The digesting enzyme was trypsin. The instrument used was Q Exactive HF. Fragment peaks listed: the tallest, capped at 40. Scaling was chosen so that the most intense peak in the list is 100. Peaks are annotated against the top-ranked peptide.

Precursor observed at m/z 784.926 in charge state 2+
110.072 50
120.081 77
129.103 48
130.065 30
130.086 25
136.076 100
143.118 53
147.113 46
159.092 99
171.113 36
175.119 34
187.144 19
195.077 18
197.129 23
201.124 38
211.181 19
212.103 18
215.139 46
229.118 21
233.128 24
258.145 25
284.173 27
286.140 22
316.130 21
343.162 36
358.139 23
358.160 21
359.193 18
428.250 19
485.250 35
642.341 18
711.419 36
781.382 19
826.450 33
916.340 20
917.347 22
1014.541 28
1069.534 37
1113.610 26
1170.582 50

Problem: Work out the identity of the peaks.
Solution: 147.113 [y1], 284.173 [y2], 1014.541 [y10], 1113.610 [y11], 171.113 [b2], 286.140 [b3], 343.162 [b4], 642.341 [b7], 129.103 [y1-H2O], 130.086 [y1-NH3], 143.118 [a2], 258.145 [a3], 359.193 [int. VSTA], 110.072 [imm. H]

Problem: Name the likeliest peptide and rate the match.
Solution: GIDGIVSTALGMAVHK
Match probability: 0.99
Runners-up: -

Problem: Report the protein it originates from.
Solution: 2-succinyl-5-enolpyruvyl-6-hydroxy-3-cyclohexene-1-carboxylate synthase (menD, Q99V50), residues 415 to 430.

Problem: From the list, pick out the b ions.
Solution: b2, b3, b4 and b7.

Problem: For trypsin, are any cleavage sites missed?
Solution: None.

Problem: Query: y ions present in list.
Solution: y1, y2, y10 and y11.